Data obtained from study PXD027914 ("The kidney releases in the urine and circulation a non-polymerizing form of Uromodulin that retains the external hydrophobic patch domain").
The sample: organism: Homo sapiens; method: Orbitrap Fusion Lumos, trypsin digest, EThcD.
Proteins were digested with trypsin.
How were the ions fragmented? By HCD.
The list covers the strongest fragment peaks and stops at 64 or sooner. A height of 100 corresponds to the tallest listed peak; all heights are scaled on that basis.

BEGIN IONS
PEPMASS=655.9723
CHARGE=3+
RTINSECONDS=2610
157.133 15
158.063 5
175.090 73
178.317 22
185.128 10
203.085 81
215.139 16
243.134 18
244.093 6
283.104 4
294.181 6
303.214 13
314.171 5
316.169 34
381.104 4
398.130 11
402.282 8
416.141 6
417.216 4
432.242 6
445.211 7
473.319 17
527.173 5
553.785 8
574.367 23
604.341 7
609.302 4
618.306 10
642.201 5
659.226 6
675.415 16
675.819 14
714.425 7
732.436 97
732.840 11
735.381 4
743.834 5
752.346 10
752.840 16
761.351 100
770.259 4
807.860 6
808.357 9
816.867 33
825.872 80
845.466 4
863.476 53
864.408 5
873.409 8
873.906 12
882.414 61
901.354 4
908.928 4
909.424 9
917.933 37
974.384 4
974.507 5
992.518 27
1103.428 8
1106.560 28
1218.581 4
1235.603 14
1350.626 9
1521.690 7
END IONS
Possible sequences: {"MALEGNDENEMGTTAVRK": "80%", "MALEGNDENEMGTTAVKR": "10%"}
Labelled peaks for the leading candidate: 303.214 [y2+], 402.282 [y3+], 473.319 [y4+], 574.367 [y5+], 675.415 [y6+], 732.436 [y7+], 863.476 [y8+], 432.242 [y8++], 992.518 [y9+], 1106.560 [y10+], 553.785 [y10++], 1235.603 [y11+], 618.306 [y11++], 1350.626 [y12+], 675.819 [y12++], 732.840 [y13++], 1521.690 [y14+], 761.351 [y14++], 825.872 [y15++], 882.414 [y16++], 917.933 [y17++], 203.085 [b2+], 316.169 [b3+], 445.211 [b4+], 974.384 [b9+], 1103.428 [b10+], 714.425 [y7-H2O+], 845.466 [y8-H2O+], 974.507 [y9-H2O+], 1218.581 [y11-NH3+], 609.302 [y11-H2O++], 752.346 [y14-H2O++], 752.840 [y14-NH3++], 816.867 [y15-H2O++], 873.409 [y16-H2O++], 873.906 [y16-NH3++], 908.928 [y17-H2O++], 909.424 [y17-NH3++], 175.090 [a2+], 417.216 [a4+], 157.133 [int(AL-CO)], 185.128 [int(AL)], 215.139 [int(LE-CO)], 243.134 [int(LE)], 244.093 [int(EN)], 314.171 [int(ALE)], 416.141 [int(EGND)]